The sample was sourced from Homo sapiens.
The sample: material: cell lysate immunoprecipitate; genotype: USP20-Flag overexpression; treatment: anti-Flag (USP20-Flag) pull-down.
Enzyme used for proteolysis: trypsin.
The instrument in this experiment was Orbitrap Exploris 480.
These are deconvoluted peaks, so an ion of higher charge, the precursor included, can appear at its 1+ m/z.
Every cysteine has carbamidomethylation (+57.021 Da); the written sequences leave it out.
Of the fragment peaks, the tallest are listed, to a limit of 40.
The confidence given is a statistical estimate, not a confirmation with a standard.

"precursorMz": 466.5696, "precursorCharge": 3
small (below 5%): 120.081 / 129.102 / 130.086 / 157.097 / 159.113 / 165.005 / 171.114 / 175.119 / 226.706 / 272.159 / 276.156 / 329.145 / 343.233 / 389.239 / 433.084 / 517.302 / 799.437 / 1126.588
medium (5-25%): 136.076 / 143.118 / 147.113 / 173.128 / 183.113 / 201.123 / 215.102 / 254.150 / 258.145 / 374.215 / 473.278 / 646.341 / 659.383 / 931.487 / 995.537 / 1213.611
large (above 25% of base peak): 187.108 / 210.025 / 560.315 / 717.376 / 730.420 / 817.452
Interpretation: SPSMPENLNRPR
Confidence in the match: probable, 90%
Next best: n/a
Modifications: none
Precursor mass error: -0.8 ppm
Share of listed intensity explained: 9%
Bonds covered: 4 of 11
Protein match: M-phase inducer phosphatase 3 (CDC25C, P30307)
Taxon: Homo sapiens
Order not shown by the fragments: S1-P2, P5-P11
Fragment annotation: y1+ 175.119, y8+ 995.537, y9+ 1126.588, y10+ 1213.611, a2+ 157.097